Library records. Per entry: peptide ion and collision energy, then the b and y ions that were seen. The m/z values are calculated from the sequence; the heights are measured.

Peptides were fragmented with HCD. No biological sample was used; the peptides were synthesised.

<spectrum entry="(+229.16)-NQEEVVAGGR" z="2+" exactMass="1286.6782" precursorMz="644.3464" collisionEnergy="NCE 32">
<MZ>175.119 289.162 344.213 360.199 459.267 472.272 558.336 601.314 687.378 730.357 816.421 829.425 928.494 944.480 999.531 1056.552 1113.574</MZ>
<height>71 14 57 29 29 29 57 43 43 86 43 100 86 43 57 14 43</height>
<annotation>"y1" "y3" "b1" "y4" "y5" "b2" "y6" "b3" "y7" "b4" "y8" "b5" "b6" "y9" "b7" "b8" "b9"</annotation>
</spectrum>

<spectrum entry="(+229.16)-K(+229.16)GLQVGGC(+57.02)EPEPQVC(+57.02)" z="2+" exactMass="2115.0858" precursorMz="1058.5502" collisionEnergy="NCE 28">
<MZ>179.048 278.117 406.175 503.228 587.428 629.871 632.271 644.450 694.392 729.324 742.918 757.534 807.440 855.966 858.366 885.592 919.995 969.530 984.661 1041.682 1075.418 1098.703 1132.440 1231.508 1258.734 1387.777 1613.872</MZ>
<height>5 9 2 100 8 2 1 2 23 33 8 6 81 9 3 10 82 79 15 4 1 3 4 1 5 29 26</height>
<annotation>"y1" "y2" "y3" "y4" "b1" "b8^2+" "y5" "b2" "b9^2+" "y6" "b10^2+" "b3" "b11^2+" "b12^2+" "y7" "b4" "b13^2+" "b14^2+" "b5" "b6" "y9" "b7" "y10" "y11" "b8" "b9" "b11"</annotation>
</spectrum>

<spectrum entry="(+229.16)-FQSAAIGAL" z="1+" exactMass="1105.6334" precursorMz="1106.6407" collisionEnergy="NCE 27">
<MZ>377.239 505.297 592.329 663.366 730.409 734.403 847.488 904.509 975.546</MZ>
<height>9 18 15 32 2 74 100 31 45</height>
<annotation>"b1" "b2" "b3" "b4" "y8" "b5" "b6" "b7" "b8"</annotation>
</spectrum>

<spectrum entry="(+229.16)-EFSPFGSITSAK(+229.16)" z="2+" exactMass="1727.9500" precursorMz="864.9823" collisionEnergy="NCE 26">
<MZ>359.213 376.276 447.313 506.281 534.345 593.313 635.393 837.434 892.530 1136.651 1223.683 1370.752</MZ>
<height>50 33 17 50 17 100 33 33 17 100 33 33</height>
<annotation>"b1" "y1" "y2" "b2" "y3" "b3" "y4" "b5" "y7" "y9" "y10" "y11"</annotation>
</spectrum>

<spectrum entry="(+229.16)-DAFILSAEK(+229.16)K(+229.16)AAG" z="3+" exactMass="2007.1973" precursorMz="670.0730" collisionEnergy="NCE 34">
<MZ>345.197 416.234 466.818 531.340 563.303 566.858 575.371 610.374 666.916 676.387 717.424 723.458 789.471 796.992 832.511 876.503 1076.583 1132.709 1219.741</MZ>
<height>100 56 74 21 82 21 35 58 71 88 24 38 44 45 90 14 21 14 23</height>
<annotation>"b1" "b2" "y5^2+" "y6^2+" "b3" "y7^2+" "y4" "y8^2+" "y9^2+" "b4" "b9^2+" "y10^2+" "b5" "y11^2+" "y12^2+" "b6" "b8" "y7" "y8"</annotation>
</spectrum>

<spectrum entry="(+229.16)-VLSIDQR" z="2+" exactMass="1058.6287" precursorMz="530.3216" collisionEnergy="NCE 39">
<MZ>175.119 303.178 329.239 442.323 529.355 618.321 642.439 731.405 757.466 885.524</MZ>
<height>10 100 16 9 13 2 4 4 32 1</height>
<annotation>"y1" "y2" "b1" "b2" "b3" "y5" "b4" "y6" "b5" "b6"</annotation>
</spectrum>

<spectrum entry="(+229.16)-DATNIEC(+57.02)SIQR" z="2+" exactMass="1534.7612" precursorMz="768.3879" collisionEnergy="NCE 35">
<MZ>175.119 303.178 345.197 416.234 503.294 517.282 631.325 663.324 744.409 792.367 873.452 905.451 1019.494 1033.482 1120.542 1191.579 1233.598 1361.657</MZ>
<height>93 15 100 33 12 20 65 33 35 13 28 9 10 10 26 36 4 7</height>
<annotation>"y1" "y2" "b1" "b2" "y4" "b3" "b4" "y5" "b5" "y6" "b6" "y7" "y8" "b7" "y9" "y10" "b9" "b10"</annotation>
</spectrum>

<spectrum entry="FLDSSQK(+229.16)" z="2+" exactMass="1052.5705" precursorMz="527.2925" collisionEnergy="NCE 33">
<MZ>261.160 339.703 376.187 376.276 397.216 453.758 463.219 504.334 591.366 678.398 793.425 906.509</MZ>
<height>36 2 24 47 2 4 3 37 39 46 100 4</height>
<annotation>"b2" "y4^2+" "b3" "y1" "y5^2+" "y6^2+" "b4" "y2" "y3" "y4" "y5" "y6"</annotation>
</spectrum>

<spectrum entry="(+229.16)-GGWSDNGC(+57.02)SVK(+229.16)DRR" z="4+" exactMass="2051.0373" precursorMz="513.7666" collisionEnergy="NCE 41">
<MZ>166.114 175.119 287.192 331.220 344.213 383.884 402.256 402.891 440.905 495.306 508.258 530.292 603.832 617.324 660.854 718.367 732.351 761.883 846.394 861.419 903.416</MZ>
<height>94 100 14 30 58 2 3 14 27 9 4 50 8 35 13 6 81 8 7 15 6</height>
<annotation>"y2^2+" "y1" "b1" "y2" "b2" "y7^3+" "y4^2+" "y8^3+" "y9^3+" "y6^2+" "y11^3+" "b3" "y8^2+" "b4" "y9^2+" "y10^2+" "b5" "y11^2+" "b6" "b12^2+" "b7"</annotation>
</spectrum>

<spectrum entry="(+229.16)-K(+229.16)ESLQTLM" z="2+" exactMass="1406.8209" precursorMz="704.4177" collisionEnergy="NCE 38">
<MZ>150.058 263.142 458.797 522.826 573.350 587.428 629.892 716.471 803.503 916.587 1044.645 1145.693</MZ>
<height>5 5 25 100 59 5 10 5 7 7 8 3</height>
<annotation>"y1" "y2" "b4^2+" "b5^2+" "b6^2+" "b1" "b7^2+" "b2" "b3" "b4" "b5" "b6"</annotation>
</spectrum>

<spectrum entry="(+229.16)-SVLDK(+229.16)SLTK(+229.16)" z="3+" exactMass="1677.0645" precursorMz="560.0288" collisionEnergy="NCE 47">
<MZ>317.202 376.276 416.271 477.323 517.852 529.355 544.839 575.366 590.407 601.381 631.908 644.382 651.905 677.440 681.442 1001.640 1088.672 1149.724</MZ>
<height>100 61 63 44 27 27 13 4 18 6 6 68 2 31 3 2 2 1</height>
<annotation>"b1" "y1" "b2" "y2" "y5^2+" "b3" "b6^2+" "y6^2+" "y3" "b7^2+" "y7^2+" "b4" "b8^2+" "y4" "y8^2+" "b5" "b6" "y6"</annotation>
</spectrum>

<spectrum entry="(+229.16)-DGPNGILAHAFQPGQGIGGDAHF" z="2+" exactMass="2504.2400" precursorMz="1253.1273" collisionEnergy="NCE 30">
<MZ>303.145 345.197 374.182 402.219 489.209 546.231 603.252 613.314 670.336 716.336 725.886 773.358 783.420 895.463 896.504 952.005 958.438 967.541 980.516 1009.026 1055.490 1066.540 1081.032 1102.058 1104.600 1170.588 1175.637 1322.705 1330.617 1401.655 1450.764 1538.714 1732.897 1903.002</MZ>
<height>18 60 19 4 5 6 34 7 6 6 8 23 21 6 29 12 6 36 5 4 100 37 25 21 32 54 22 27 12 13 66 11 7 6</height>
<annotation>"y2" "b1" "y3" "b2" "y4" "y5" "y6" "b4" "b5" "y7" "b12^2+" "y8" "b6" "b16^2+" "b7" "b17^2+" "y10" "b8" "b18^2+" "b19^2+" "y11" "b20^2+" "y22^2+" "b21^2+" "b9" "b22^2+" "b10" "b11" "y13" "y14" "b12" "y15" "b15" "b17"</annotation>
</spectrum>

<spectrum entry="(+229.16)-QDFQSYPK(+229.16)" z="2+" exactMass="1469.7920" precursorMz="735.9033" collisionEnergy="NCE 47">
<MZ>358.229 376.276 473.256 473.328 620.324 636.392 723.424 748.383 835.415 851.482 998.478</MZ>
<height>32 27 100 82 24 6 5 31 13 1 2</height>
<annotation>"b1" "y1" "b2" "y2" "b3" "y3" "y4" "b4" "b5" "y5" "b6"</annotation>
</spectrum>